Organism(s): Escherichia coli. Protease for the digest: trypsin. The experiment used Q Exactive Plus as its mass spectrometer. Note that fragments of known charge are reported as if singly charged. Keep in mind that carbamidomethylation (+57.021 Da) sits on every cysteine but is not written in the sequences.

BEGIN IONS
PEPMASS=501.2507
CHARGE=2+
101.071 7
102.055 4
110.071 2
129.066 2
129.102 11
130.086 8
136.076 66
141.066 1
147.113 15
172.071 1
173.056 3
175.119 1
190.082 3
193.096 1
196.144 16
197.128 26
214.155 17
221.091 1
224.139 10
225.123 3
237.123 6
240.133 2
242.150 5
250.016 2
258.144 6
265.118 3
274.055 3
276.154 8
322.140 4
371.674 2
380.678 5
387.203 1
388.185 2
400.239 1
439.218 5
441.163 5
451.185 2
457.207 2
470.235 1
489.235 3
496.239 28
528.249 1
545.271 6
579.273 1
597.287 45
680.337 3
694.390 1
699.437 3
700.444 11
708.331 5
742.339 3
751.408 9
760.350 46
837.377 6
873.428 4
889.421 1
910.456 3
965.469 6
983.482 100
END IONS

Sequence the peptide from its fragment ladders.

The 2+ precursor ion, m/z 501.2507, has neutral mass 1000.487 Da.

y-ion series, C-terminus onward, starting at 19.018 (water plus a proton):
y1 147.113: +128.095 = K
y2 276.154: +129.041 = E
y3 439.218: +163.064 = Y
y4 496.239: +57.021 = G
y5 597.287: +101.048 = T
y6 760.350: +163.063 = Y
y7 873.428: +113.078 = L/I
From the end of the y ladder to the whole peptide (MH+): 128.07 = Q

Matched peptide: QLYTGYEK. Calculated mass: 1000.487 Da. The steps do not tell L from I, so the letters chosen there are not shown by the ladders.

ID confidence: 0.99
Annotation:
- 147.113: y_1
- 276.154: y_2
- 439.218: y_3
- 496.239: y_4
- 597.287: y_5
- 760.350: y_6
- 380.678: y_6(2+)
- 873.428: y_7
- 242.150: b_2
- 129.102: y_1-H2O
- 130.086: y_1-NH3
- 258.144: y_2-H2O
- 579.273: y_5-H2O
- 742.339: y_6-H2O
- 371.674: y_6-H2O(2+)
- 224.139: b_2-H2O
- 225.123: b_2-NH3
- 387.203: b_3-H2O
- 388.185: b_3-NH3
- 489.235: b_4-NH3
- 545.271: b_5-H2O
- 708.331: b_6-H2O
- 837.377: b_7-H2O
- 101.071: a_1
- 214.155: a_2
- 193.096: internal GY-CO
- 221.091: internal GY
- 237.123: internal YT-CO
- 265.118: internal YT
- 322.140: internal YTG
- 451.185: internal TGYE
- 102.055: imm. E
- 136.076: imm. Y